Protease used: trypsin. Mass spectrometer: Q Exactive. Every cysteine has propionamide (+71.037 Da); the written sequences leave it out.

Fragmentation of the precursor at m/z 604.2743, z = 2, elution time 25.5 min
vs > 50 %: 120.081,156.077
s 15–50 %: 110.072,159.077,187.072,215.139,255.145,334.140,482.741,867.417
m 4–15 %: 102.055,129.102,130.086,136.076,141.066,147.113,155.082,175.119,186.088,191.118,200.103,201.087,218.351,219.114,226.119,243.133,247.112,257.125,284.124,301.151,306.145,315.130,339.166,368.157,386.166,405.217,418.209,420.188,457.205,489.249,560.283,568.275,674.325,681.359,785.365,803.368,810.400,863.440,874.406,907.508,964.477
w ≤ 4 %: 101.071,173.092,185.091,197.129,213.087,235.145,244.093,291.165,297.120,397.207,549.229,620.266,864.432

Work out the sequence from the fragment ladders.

The neutral mass is 1206.534 Da for the 2+ precursor at m/z 604.2743.

y series, read from the C-terminus, starting from water plus a proton (19.018):
y1 156.077: +137.059 = H
y2 255.145: +99.068 = V
y3 418.209: +163.064 = Y
y4 489.249: +71.040 = A
y5 560.283: +71.034 = A
y6 674.325: +114.042 = N
y7 803.368: +129.043 = E
y8 874.406: +71.038 = A
The whole peptide (MH+) lies 333.14 above the last y ion, matching a gap that may be F + W (this step gives no order)

b ladder, starting at 1.007 for a proton, read from the N-terminus:
b? 187.072: +186.065 = a gap that may be W, or A + D, or E + G (this step gives no order)
b? 334.140: +147.068 = F

That gives [186.065 Da]FAENAAYVH; these steps do not settle the rest.

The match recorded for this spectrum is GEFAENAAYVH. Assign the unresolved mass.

GE weighs 186.064, for the gap of 186.065.
Calculated mass 1206.531 Da; observed 1206.534 Da.

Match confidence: very high
Labelled peaks: immonium E 102.055; immonium H 110.072; immonium F 120.081; immonium Y 136.076; y1 156.077; a2 159.077; internal AE-CO 173.092; internal NA 186.088; b2 187.072; internal FA-CO 191.118; internal AE 201.087; internal FA 219.114; internal EN 244.093; y2 255.145; internal NAA 257.125; internal AEN-H2O 297.120; a3 306.145; internal AEN 315.130; b3 334.140; internal AENA 386.166; y3 418.209; internal NAAY 420.188; y4 489.249; y5 560.283; y6 674.325; y7-H2O 785.365; y7 803.368; y8 874.406